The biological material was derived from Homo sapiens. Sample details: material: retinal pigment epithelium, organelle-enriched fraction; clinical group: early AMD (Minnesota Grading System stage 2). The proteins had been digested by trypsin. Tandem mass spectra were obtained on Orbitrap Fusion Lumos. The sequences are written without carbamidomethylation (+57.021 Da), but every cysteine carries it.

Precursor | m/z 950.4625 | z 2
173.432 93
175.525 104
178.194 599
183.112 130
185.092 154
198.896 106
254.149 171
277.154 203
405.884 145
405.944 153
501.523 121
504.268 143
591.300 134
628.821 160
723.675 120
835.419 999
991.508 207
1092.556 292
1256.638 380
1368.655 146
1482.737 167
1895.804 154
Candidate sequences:
- VTTETFETGVPFSDLEK, probability 90%
Formula: C85H130N18O31 | Calculated monoisotopic mass: 1898.9149 Da | Mass error: -2.4 ppm | Explained intensity: 46% | Backbone bonds with an ion: 6 of 16 | Neutral mass: 1898.910 Da
Fragment ions: 504.268 = y(4), 591.300 = y(5), 835.419 = y(7), 991.508 = y(9), 1092.556 = y(10), 1368.655 = y(12), 183.112 = b(2)-H2O, 254.149 = int GVP